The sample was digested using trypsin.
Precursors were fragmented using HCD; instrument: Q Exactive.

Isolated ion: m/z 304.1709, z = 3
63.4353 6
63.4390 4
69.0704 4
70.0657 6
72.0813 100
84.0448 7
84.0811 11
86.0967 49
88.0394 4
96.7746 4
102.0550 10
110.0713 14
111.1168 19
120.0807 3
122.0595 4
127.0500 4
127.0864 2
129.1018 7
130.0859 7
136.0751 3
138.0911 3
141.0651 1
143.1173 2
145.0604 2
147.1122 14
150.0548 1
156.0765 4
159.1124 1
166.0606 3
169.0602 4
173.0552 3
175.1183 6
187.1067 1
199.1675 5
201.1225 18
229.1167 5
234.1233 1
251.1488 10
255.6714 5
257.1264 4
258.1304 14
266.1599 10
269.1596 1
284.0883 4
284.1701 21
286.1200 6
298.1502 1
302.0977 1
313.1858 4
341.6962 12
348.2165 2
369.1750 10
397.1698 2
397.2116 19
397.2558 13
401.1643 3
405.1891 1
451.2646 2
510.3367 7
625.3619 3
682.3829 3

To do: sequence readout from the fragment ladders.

The precursor appears at m/z 304.1709 with charge 3+; its neutral mass is 909.491 Da.

y ladder from the C-terminus, baseline water + proton = 19.018:
y1 147.1122: +128.0944 = K
y2 284.1701: +137.0579 = H
y3 397.2558: +113.0857 = L/I
y4 510.3367: +113.0809 = L/I
y5 625.3619: +115.0252 = D
y6 682.3829: +57.0210 = G
MH+ minus the last y ion: 228.12 = a gap, perhaps D + L/I, or E + V

Starting from a proton (1.007), the b series reads from the N-terminus:
b2 229.1167: +228.1094 = a gap, perhaps D + L/I, or E + V, or M + P
b4 401.1643: +172.0476 = a gap, perhaps D + G

The steps fix [228.1094]GDLLHK, where a mass stands for residues that they leave open. Each L may be isoleucine.

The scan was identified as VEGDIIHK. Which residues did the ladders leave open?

VE accounts for the 228.1094 gap (calc. 228.111).
Its calculated mass is 909.492 Da, and the precursor gives 909.491.

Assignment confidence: 0.99
Interpreted peaks: immonium V (72.0813) | immonium E-H2O (84.0448) | immonium K-NH3 (84.0811) | immonium L/I (86.0967) | immonium D (88.0394) | immonium E (102.0550) | immonium H (110.0713) | y(1)-H2O (129.1018) | y(1)-NH3 (130.0859) | internal GD-CO (145.0604) | y(1) (147.1122) | internal GD (173.0552) | a(2) (201.1225) | b(2) (229.1167) | internal IH (251.1488) | y(4)++ (255.6714) | y(2)-H2O (266.1599) | internal EGD-H2O (284.0883) | y(2) (284.1701) | internal EGD (302.0977) | y(5)++ (313.1858) | y(6)++ (341.6962) | y(7)-H2O++ (397.2116) | y(3) (397.2558) | b(4) (401.1643) | y(4) (510.3367) | y(5) (625.3619) | y(6) (682.3829)